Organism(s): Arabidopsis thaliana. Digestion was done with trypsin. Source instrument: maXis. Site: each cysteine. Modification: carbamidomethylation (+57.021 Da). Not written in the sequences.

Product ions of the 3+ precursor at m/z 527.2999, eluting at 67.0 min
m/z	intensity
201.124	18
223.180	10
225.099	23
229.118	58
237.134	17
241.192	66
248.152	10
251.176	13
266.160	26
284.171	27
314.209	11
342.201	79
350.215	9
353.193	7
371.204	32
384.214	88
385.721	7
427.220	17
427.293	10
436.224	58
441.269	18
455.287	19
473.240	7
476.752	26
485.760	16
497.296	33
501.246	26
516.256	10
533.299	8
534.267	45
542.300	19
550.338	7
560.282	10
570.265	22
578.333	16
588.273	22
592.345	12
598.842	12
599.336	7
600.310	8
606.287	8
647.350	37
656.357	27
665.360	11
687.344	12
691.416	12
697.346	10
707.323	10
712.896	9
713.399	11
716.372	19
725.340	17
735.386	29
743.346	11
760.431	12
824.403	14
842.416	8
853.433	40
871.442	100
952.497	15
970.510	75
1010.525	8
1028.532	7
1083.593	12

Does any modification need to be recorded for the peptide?
Affirmative: acetylation on the N-terminus.

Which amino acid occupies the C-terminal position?
K (lysine).

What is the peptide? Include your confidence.
* [+42.0106]-LLDLIVHSLYSHK (good, 90%)

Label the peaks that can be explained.
871.442: y7, 384.214: b3, 342.201: internal LDL, 970.510: y8, 241.192: a2, 229.118: internal LD, 436.224: y7 2+, 534.267: y4, 853.433: y7-H2O, 647.350: y5, 497.296: b4, 371.204: y3, 656.357: y11 2+, 284.171: y2, 476.752: y8-H2O 2+, 501.246: internal HSLY, 266.160: y2-H2O, 225.099: internal HS, 455.287: internal LDLI, 716.372: y6-H2O, 542.300: y9 2+, 441.269: internal DLIV, 201.124: internal SL, 237.134: internal VH, 427.220: y7-H2O 2+, 485.760: y8 2+, 952.497: y8-H2O, 251.176: b2-H2O, 598.842: y10 2+, 1083.593: y9, 713.399: y12 2+ 13C, 516.256: y4-H2O, 712.896: y12 2+, 533.299: y9-H2O 2+, 353.193: y3-H2O

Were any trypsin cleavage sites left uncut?
No.

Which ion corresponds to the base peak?
Peak at m/z 871.442, assigned y7: the last 7 residues (HSLYSHK), charge 1+.

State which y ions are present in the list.
y2, y3, y4, y5, y7, y8, y9, y10, y11 and y12.

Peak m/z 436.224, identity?
m/z 436.224 is assigned as y7 2+, that is, the last 7 residues (HSLYSHK), charge 2+.